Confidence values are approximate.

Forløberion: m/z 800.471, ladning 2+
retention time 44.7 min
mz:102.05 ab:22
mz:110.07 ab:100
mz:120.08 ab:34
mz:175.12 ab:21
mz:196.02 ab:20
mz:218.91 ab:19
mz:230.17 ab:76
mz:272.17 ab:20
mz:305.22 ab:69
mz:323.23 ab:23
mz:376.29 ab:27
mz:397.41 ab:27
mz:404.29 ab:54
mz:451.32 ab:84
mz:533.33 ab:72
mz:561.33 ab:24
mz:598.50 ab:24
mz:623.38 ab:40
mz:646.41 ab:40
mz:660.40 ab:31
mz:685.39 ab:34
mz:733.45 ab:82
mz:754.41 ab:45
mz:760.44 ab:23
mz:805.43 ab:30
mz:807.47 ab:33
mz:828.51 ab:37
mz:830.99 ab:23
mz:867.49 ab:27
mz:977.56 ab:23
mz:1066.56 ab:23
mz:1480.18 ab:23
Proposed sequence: (+304.21)-VELSLMGDK(+304.21) (secure)
Mods: a TMTpro tag on the N-terminus and a TMTpro tag on K9
Formula: C58[13C]14H124N12[15N]4O21S
Calculated mass: 1598.9199 Da
Matched intensity: 50%
Cleavages seen: 7 of 8
Species: Mus musculus
Labelled peaks:
m/z 102.05: immonium E
m/z 305.22: tag ion
m/z 376.29: a1
m/z 404.29: b1
m/z 451.32: y1
m/z 533.33: b2
m/z 623.38: y3
m/z 646.41: b3
m/z 733.45: b4
m/z 754.41: y4
m/z 828.51: b5-H2O
m/z 867.49: y5
m/z 977.56: b6

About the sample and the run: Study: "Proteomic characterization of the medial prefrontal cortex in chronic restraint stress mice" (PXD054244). The biological material was derived from Mus musculus. Peptides were generated by digestion with trypsin. Measured on Orbitrap Fusion Lumos.